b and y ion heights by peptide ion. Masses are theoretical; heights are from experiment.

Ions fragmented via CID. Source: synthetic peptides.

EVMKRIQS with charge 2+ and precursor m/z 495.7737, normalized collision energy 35
229.118 ... 30 [b2]
381.718 ... 100 [y6(2+)]
431.252 ... 40 [y7(2+)]
443.252 ... 70 [b7(2+)]
503.294 ... 40 [y4]
631.389 ... 50 [y5]
762.429 ... 80 [y6]

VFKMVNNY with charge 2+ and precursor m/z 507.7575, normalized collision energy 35
182.081 ... 20 [y1]
247.144 ... 29 [b2]
296.124 ... 12 [y2]
360.199 ... 2 [b6(2+)]
375.239 ... 10 [b3]
410.167 ... 50 [y3]
417.221 ... 10 [b7(2+)]
458.223 ... 3 [y7(2+)]
605.348 ... 67 [b5]
640.276 ... 28 [y5]
719.391 ... 17 [b6]
768.371 ... 100 [y6]
833.434 ... 22 [b7]
915.439 ... 12 [y7]

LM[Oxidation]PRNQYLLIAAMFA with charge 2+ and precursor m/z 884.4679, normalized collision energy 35
368.164 ... 2 [y3]
439.201 ... 2 [y4]
510.238 ... 5 [y5]
514.281 ... 2 [b4]
516.768 ... 1 [b8(2+)]
573.310 ... 5 [b9(2+)]
623.322 ... 3 [y6]
628.324 ... 4 [b5]
629.852 ... 8 [b10(2+)]
665.371 ... 23 [b11(2+)]
700.890 ... 71 [b12(2+)]
705.882 ... 2 [y12(2+)]
736.406 ... 5 [y7]
754.408 ... 16 [y13(2+)]
756.382 ... 2 [b6]
766.410 ... 66 [b13(2+)]
827.926 ... 7 [y14(2+)]
839.944 ... 100 [b14(2+)]
849.490 ... 14 [y8]
919.445 ... 2 [b7]
1012.554 ... 2 [y9]
1032.530 ... 5 [b8]
1140.612 ... 1 [y10]
1145.614 ... 8 [b9]
1258.698 ... 16 [b10]
1329.735 ... 7 [b11]
1400.772 ... 6 [b12]
1507.809 ... 2 [y13]

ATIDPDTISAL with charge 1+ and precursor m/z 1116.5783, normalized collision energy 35
401.203 ... 5 [b4]
498.256 ... 8 [b5]
504.303 ... 1 [y5]
613.283 ... 8 [b6]
714.330 ... 21 [b7]
716.383 ... 44 [y7]
827.415 ... 100 [b8]
831.409 ... 29 [y8]
914.447 ... 27 [b9]
944.494 ... 5 [y9]
985.484 ... 71 [b10]

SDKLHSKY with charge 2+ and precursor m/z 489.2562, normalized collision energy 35
182.081 ... 9 [y1]
203.066 ... 4 [b2]
310.176 ... 8 [y2]
331.161 ... 4 [b3]
334.672 ... 4 [b6(2+)]
388.227 ... 63 [y6(2+)]
397.208 ... 24 [y3]
398.719 ... 100 [b7(2+)]
444.245 ... 18 [b4]
445.740 ... 8 [y7(2+)]
534.267 ... 25 [y4]
581.304 ... 30 [b5]
647.351 ... 19 [y5]
668.336 ... 14 [b6]
775.446 ... 5 [y6]
796.431 ... 12 [b7]

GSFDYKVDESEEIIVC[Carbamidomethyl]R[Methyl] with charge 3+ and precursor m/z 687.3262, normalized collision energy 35
281.163 ... 1 [y4(2+)]
292.129 ... 2 [b3]
337.705 ... 4 [y5(2+)]
349.165 ... 27 [y2]
349.661 ... 3 [b6(2+)]
402.226 ... 3 [y6(2+)]
407.156 ... 3 [b4]
448.234 ... 92 [y3]
456.709 ... 2 [b8(2+)]
466.747 ... 1 [y7(2+)]
510.263 ... 2 [y8(2+)]
521.230 ... 2 [b9(2+)]
561.318 ... 100 [y4]
564.746 ... 2 [b10(2+)]
570.219 ... 9 [b5]
574.784 ... 4 [y9(2+)]
629.267 ... 14 [b11(2+)]
632.298 ... 3 [y10(2+)]
674.402 ... 28 [y5]
681.832 ... 2 [y11(2+)]
693.788 ... 16 [b12(2+)]
698.314 ... 10 [b6]
745.880 ... 3 [y12(2+)]
750.330 ... 75 [b13(2+)]
797.383 ... 14 [b7]
803.444 ... 14 [y6]
806.872 ... 86 [b14(2+)]
827.411 ... 4 [y13(2+)]
856.407 ... 36 [b15(2+)]
884.925 ... 7 [y14(2+)]
912.410 ... 4 [b8]
932.487 ... 2 [y7]
936.422 ... 12 [b16(2+)]
958.459 ... 5 [y15(2+)]
1041.452 ... 5 [b9]
1128.484 ... 2 [b10]
1257.527 ... 5 [b11]
1386.570 ... 9 [b12]
1499.654 ... 3 [b13]

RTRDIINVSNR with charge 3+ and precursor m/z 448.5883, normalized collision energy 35
175.119 ... 13 [y1]
207.632 ... 8 [b3(2+)]
238.135 ... 3 [y4(2+)]
258.156 ... 3 [b2]
265.146 ... 100 [b4(2+)]
289.162 ... 3 [y2]
321.688 ... 5 [b5(2+)]
376.194 ... 21 [y3]
378.230 ... 6 [b6(2+)]
408.240 ... 3 [y7(2+)]
414.257 ... 5 [b3]
435.251 ... 24 [b7(2+)]
475.262 ... 15 [y4]
484.785 ... 10 [b8(2+)]
528.301 ... 18 [b9(2+)]
529.284 ... 6 [b4]
543.804 ... 3 [y9(2+)]
585.323 ... 31 [b10(2+)]
589.305 ... 34 [y5]
594.328 ... 23 [y10(2+)]
642.368 ... 32 [b5]
702.389 ... 8 [y6]
815.473 ... 35 [y7]
930.500 ... 2 [y8]

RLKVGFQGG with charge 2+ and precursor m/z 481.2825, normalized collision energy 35
261.119 ... 25 [y3]
270.192 ... 26 [b2]
277.692 ... 4 [b5(2+)]
351.227 ... 15 [b6(2+)]
398.287 ... 99 [b3]
403.232 ... 2 [y8(2+)]
408.188 ... 8 [y4]
415.256 ... 57 [b7(2+)]
443.767 ... 35 [b8(2+)]
465.209 ... 10 [y5]
497.356 ... 70 [b4]
554.377 ... 42 [b5]
564.278 ... 24 [y6]
692.373 ... 12 [y7]
701.446 ... 100 [b6]
805.457 ... 11 [y8]
829.504 ... 8 [b7]
886.526 ... 1 [b8]

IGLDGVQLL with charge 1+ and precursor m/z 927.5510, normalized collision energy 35
284.197 ... 1 [b3]
373.245 ... 4 [y3]
399.224 ... 21 [b4]
456.245 ... 4 [b5]
529.334 ... 9 [y5]
555.314 ... 22 [b6]
644.361 ... 12 [y6]
683.372 ... 54 [b7]
757.445 ... 13 [y7]
796.456 ... 100 [b8]
814.467 ... 13 [y8]

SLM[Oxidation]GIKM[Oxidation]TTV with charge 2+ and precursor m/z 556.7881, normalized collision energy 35
201.123 ... 5 [b2]
219.134 ... 11 [y2]
348.159 ... 7 [b3]
405.180 ... 5 [b4]
447.725 ... 25 [b8(2+)]
456.730 ... 93 [y8(2+)]
467.217 ... 21 [y4]
498.249 ... 100 [b9(2+)]
513.272 ... 2 [y9(2+)]
518.264 ... 39 [b5]
595.312 ... 57 [y5]
646.359 ... 2 [b6]
708.396 ... 5 [y6]
765.417 ... 45 [y7]
793.395 ... 7 [b7]
894.442 ... 30 [b8]
912.453 ... 16 [y8]
995.490 ... 9 [b9]

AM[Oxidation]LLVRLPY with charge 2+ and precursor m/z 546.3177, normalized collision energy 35
219.080 ... 20 [b2]
279.134 ... 62 [y2]
332.164 ... 34 [b3]
350.712 ... 3 [b6(2+)]
380.739 ... 10 [y6(2+)]
392.218 ... 13 [y3]
407.254 ... 5 [b7(2+)]
437.281 ... 4 [y7(2+)]
445.248 ... 30 [b4]
455.781 ... 28 [b8(2+)]
510.799 ... 15 [y8(2+)]
647.388 ... 70 [y5]
700.417 ... 20 [b6]
760.472 ... 53 [y6]
813.502 ... 100 [b7]
873.556 ... 67 [y7]